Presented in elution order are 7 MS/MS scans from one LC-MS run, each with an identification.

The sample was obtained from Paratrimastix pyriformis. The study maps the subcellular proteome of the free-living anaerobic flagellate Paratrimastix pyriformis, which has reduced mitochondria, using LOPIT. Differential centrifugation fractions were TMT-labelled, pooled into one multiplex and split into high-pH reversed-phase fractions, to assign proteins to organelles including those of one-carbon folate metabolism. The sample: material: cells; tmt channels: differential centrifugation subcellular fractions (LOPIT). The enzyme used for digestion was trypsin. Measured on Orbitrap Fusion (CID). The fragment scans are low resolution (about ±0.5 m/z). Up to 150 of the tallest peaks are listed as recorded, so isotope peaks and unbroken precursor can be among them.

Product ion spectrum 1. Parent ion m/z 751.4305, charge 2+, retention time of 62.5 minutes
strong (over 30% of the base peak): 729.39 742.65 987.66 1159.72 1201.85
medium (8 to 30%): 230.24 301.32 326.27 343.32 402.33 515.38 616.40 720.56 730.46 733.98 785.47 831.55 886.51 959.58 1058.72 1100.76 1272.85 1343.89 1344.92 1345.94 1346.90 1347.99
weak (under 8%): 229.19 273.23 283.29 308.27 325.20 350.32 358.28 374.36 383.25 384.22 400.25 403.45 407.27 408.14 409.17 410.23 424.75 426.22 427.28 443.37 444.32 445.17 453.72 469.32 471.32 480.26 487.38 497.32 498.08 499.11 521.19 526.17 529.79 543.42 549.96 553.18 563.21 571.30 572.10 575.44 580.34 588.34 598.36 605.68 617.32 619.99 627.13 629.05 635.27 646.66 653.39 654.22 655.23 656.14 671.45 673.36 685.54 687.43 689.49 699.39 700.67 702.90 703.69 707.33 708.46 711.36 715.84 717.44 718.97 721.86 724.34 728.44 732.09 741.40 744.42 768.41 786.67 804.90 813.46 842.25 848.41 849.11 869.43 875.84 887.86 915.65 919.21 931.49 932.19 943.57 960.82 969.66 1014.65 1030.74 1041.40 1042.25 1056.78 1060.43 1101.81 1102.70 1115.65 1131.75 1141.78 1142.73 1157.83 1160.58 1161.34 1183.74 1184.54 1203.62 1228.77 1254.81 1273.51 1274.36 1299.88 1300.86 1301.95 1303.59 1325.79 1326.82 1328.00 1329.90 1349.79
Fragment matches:
y3: 343.32
y4: 444.32
y5: 543.42
y6: 671.45
y7: 785.47
y8: 886.51
y9: 987.66
y10: 1100.76
y11: 1201.85
b1: 301.32
b2: 402.33
b3: 515.38
b4: 616.40
b5: 717.44
b6: 831.55
b7: 959.58
b8: 1058.72
b9: 1159.72
y3-NH3: 326.27
y4-NH3: 427.28
y7-NH3: 768.41
b3-H2O: 497.32
b5-H2O: 699.39
b9-H2O: 1141.78
a1: 273.23
a2: 374.36
a3: 487.38
a11: 1299.88
prec-H2O^2: 742.65
b2 iso1: 403.45
y4 iso1: 445.17
b4 iso1: 617.32
y10 iso1: 1101.81
b9 iso1: 1160.58
Call: [+229.1629]-ATITTNQVTPAR [0.99]
Precursor error: +0.1 ppm | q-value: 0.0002 | Source protein: Ammonium transporter (PAPYR_4526, A0ABQ8UJU0) | Stretches of unproven order: P10-R12

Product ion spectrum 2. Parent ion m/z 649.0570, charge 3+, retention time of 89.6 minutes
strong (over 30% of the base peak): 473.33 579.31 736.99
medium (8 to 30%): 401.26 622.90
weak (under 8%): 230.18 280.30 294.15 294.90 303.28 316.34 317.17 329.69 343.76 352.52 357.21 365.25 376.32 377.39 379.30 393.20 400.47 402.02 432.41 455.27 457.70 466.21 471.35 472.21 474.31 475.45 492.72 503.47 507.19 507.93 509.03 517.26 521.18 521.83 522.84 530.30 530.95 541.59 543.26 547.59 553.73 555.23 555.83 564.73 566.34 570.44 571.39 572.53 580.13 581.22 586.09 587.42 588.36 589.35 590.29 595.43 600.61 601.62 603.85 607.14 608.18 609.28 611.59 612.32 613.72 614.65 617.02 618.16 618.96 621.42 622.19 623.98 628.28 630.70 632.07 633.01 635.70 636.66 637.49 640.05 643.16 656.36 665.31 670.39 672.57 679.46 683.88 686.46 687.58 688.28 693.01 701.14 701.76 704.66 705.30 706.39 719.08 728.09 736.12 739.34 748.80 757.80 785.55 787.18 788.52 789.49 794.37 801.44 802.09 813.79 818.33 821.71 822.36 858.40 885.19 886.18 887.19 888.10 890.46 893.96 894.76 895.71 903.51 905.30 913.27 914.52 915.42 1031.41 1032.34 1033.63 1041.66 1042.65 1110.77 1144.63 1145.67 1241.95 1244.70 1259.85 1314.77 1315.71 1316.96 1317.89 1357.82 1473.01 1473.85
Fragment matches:
y1: 376.32
y2: 473.33
y3: 588.36
y5: 788.52
y6: 903.51
y8: 1144.63
b3^2: 401.26
b5^2: 521.83
b6^2: 579.31
b7^2: 622.90
b8^2: 679.46
b9^2: 736.99
b8-H2O^2: 670.39
b9-H2O^2: 728.09
prec-H2O^3: 643.16
y1 iso1: 377.39
y2 iso1: 474.31
y3 iso1: 589.35
y5 iso1: 789.49
y8 iso1: 1145.67
Call: [+229.1629]-K[+229.1629]VDLQDSLDPK[+229.1629] [0.99]
Precursor error: -0.4 ppm | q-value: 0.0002 | Source protein: Autophagy-related protein 7 (PAPYR_2520, A0ABQ8UU37) | Stretches of unproven order: K1-D3, L4-Q5

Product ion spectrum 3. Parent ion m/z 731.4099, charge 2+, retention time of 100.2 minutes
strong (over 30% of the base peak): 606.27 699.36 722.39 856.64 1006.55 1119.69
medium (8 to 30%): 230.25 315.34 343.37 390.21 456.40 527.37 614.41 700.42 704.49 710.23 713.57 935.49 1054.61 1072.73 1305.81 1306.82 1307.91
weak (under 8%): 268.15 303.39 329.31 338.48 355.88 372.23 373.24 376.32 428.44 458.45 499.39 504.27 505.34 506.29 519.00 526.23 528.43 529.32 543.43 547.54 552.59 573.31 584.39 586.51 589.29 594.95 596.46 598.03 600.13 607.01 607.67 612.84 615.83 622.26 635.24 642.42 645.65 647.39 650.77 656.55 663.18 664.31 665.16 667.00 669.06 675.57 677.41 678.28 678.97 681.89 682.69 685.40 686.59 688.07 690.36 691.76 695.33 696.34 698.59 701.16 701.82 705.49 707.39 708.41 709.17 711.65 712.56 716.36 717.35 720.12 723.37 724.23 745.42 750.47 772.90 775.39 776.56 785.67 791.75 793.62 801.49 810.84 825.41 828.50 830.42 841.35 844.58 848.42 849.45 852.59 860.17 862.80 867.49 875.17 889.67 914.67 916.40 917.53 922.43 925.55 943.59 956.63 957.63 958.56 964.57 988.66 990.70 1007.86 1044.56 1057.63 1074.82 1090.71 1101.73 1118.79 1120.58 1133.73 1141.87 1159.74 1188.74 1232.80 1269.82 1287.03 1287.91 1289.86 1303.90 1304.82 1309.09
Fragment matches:
y3: 390.21
y5: 606.27
y7: 848.42
y8: 935.49
y9: 1006.55
y10: 1119.69
b1: 343.37
b2: 456.40
b3: 527.37
b4: 614.41
b6: 856.64
b7: 943.59
b8: 1072.73
b9: 1159.74
y3-NH3: 373.24
y8-H2O: 917.53
b4-H2O: 596.46
b7-H2O: 925.55
b8-H2O: 1054.61
b10-H2O: 1269.82
a1: 315.34
a2: 428.44
a3: 499.39
prec-H2O^2: 722.39
b3 iso1: 528.43
y7 iso1: 849.45
y10 iso1: 1120.58
Call: [+229.1629]-LLASLESESQR [0.99]
Precursor error: +1.0 ppm | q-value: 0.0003 | Source protein: Dynein heavy chain, cytoplasmic (PAPYR_1884, A0ABQ8UVI2) | Stretches of unproven order: L5-E6, Q10-R11

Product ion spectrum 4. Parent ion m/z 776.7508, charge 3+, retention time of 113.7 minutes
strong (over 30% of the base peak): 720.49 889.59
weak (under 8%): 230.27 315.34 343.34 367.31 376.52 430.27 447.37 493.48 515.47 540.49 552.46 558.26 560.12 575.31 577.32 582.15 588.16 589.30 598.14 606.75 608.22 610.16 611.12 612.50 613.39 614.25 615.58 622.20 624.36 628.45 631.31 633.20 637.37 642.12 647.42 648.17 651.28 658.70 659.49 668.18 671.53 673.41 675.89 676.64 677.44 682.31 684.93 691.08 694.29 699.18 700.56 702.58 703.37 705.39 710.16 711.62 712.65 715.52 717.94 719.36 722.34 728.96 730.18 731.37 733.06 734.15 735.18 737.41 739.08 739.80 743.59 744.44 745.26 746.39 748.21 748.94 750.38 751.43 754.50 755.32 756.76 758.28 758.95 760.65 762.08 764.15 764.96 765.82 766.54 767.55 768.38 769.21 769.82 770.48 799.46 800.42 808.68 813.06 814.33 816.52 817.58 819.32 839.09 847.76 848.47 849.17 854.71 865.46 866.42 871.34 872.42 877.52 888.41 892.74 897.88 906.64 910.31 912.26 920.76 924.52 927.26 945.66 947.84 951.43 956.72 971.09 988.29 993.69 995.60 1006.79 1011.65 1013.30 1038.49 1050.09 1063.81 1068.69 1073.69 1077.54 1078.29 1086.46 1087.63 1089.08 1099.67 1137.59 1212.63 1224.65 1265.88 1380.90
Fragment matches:
y7: 816.52
y12^2: 720.49
y17^2: 993.69
b6: 889.59
b17^2: 1077.54
y12-H2O^2: 711.62
y7 iso1: 817.58
Call: [+229.1629]-ISQTDDPLRQELQSALER [0.99]
Precursor error: +0.9 ppm | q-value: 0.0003 | Source protein: Peptidase S1 (PAPYR_9664, A0ABQ8U7R4) | Stretches of unproven order: S2-D6, P7-E11, L12-E17

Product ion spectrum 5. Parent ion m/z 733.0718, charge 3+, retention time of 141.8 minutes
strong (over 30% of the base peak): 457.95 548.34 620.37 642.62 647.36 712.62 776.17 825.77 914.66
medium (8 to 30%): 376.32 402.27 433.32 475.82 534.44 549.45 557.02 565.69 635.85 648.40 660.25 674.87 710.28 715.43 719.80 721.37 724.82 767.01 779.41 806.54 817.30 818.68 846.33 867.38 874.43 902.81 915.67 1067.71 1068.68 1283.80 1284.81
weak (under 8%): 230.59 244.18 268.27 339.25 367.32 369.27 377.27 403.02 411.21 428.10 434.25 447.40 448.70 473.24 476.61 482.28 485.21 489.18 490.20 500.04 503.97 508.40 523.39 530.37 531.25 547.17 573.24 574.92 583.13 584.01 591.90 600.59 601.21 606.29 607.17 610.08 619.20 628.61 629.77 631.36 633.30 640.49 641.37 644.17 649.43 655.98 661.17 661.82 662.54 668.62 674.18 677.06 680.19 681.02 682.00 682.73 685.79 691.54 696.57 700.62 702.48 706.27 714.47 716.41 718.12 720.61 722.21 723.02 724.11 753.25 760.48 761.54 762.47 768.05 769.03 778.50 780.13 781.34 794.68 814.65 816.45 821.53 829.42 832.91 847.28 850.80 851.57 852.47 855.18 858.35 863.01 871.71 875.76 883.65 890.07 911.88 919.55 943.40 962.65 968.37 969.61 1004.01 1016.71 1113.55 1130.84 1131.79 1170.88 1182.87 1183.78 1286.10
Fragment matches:
y1: 376.32
y2: 433.32
y3: 548.34
y4: 647.36
y5: 760.48
y7: 914.66
y7^2: 457.95
y9^2: 565.69
b5: 821.53
b7: 1067.71
b7^2: 534.44
b9: 1283.80
b9^2: 642.62
b11^2: 719.80
b12^2: 776.17
b13^2: 825.77
y9-H2O^2: 557.02
b12-H2O^2: 767.01
y2 iso1: 434.25
y3 iso1: 549.45
y4 iso1: 648.40
y5 iso1: 761.54
y7 iso1: 915.67
b7 iso1: 1068.68
Call: [+229.1629]-FPM[+15.9949]VTFVDTPGLVDGK[+229.1629] [0.99]
Precursor error: +1.3 ppm | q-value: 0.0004 | Source protein: G domain-containing protein (PAPYR_382, A0ABQ8UYD6) | Stretches of unproven order: F1-T5, F6-V7, D8-T9, P10-G11

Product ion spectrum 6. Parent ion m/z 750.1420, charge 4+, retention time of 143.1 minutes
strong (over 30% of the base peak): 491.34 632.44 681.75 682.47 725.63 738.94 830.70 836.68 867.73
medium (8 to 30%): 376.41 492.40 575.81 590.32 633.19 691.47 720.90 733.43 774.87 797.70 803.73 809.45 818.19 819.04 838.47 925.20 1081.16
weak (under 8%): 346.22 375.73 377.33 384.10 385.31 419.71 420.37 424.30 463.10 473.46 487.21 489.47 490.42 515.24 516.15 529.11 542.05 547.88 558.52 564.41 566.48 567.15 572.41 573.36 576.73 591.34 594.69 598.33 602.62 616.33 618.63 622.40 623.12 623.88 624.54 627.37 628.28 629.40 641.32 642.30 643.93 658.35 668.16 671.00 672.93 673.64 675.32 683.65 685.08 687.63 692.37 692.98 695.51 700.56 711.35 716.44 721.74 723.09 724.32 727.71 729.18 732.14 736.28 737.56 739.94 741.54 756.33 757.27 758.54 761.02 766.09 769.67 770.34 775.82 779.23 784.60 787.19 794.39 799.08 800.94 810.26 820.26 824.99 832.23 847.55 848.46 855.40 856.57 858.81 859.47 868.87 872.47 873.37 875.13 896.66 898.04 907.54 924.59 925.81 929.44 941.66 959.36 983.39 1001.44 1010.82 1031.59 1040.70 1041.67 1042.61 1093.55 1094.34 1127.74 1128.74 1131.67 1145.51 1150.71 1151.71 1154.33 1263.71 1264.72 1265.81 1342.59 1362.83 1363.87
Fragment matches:
y1: 376.41
y2: 491.34
y3: 590.32
y4: 691.47
y5: 838.47
y9: 1264.72
y9^2: 633.19
y10: 1363.87
y12^2: 774.87
b4: 616.33
b6: 836.68
b7: 907.54
b9: 1093.55
b10: 1150.71
b11: 1263.71
b11^2: 632.44
b12: 1362.83
b12^2: 681.75
b13^2: 725.63
b15^2: 818.19
b16^2: 867.73
b17^2: 925.20
b10^2 or y8^2: 575.81
y1 iso1: 377.33
y2 iso1: 492.40
y3 iso1: 591.34
y4 iso1: 692.37
b10 iso1: 1151.71
y9 iso1: 1265.81
Call: [+229.1629]-IDASYGAGEGLVSGQVDPDVFTVDK[+229.1629] [0.99]
Precursor error: +0.2 ppm | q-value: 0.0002 | Source protein: Phosphoenolpyruvate synthase (PAPYR_1266, A0ABQ8UWG6) | Stretches of unproven order: I1-S4, Y5-G6, G8-E9, G14-Q15, P18-V20

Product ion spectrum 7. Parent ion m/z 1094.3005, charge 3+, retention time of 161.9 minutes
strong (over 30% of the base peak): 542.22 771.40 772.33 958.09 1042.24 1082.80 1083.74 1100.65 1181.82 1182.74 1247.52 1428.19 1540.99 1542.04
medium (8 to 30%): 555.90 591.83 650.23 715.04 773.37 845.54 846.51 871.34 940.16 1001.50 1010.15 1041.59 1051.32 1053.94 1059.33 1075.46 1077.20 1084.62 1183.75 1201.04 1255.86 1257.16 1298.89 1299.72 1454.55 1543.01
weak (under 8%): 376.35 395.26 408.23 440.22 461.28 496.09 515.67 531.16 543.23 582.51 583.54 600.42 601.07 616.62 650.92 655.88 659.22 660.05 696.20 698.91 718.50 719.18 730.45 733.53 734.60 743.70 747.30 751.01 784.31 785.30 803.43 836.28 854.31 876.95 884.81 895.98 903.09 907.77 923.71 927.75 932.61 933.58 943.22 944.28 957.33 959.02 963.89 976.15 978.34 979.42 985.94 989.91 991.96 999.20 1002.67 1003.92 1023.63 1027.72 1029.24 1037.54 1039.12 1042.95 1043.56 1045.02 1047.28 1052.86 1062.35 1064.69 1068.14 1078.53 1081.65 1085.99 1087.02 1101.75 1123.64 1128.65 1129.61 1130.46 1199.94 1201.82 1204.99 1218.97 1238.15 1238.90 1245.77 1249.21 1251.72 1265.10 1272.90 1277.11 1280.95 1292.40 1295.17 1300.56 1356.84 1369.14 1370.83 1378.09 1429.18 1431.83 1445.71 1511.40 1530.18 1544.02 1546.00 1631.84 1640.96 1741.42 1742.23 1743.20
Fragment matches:
y1: 376.35
y8: 1082.80
y8^2: 542.22
y9: 1181.82
y10: 1280.95
y14^2: 871.34
y18^2: 1077.20
b6: 845.54
b9: 1128.65
b11: 1298.89
b11^2: 650.23
b13: 1540.99
b17^2: 1001.50
b22^2: 1255.86
b13^2 or y5: 771.40
y17^2 or b18-H2O^2: 1041.59
b6 iso1: 846.51
y8 iso1: 1083.74
y9 iso1: 1182.74
b11 iso1: 1299.72
b13 iso1: 1542.04
Call: [+229.1629]-TIATTQPSVAVELPEFSVVPTIPGQLK[+229.1629] [0.99]
Precursor error: +1.9 ppm | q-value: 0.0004 | Source protein: Vesicle-fusing ATPase (PAPYR_9960, A0ABQ8UCR1) | Stretches of unproven order: T1-Q6, P7-V9, A10-V11, E12-L13, P14-S17, P20-I22, P23-L26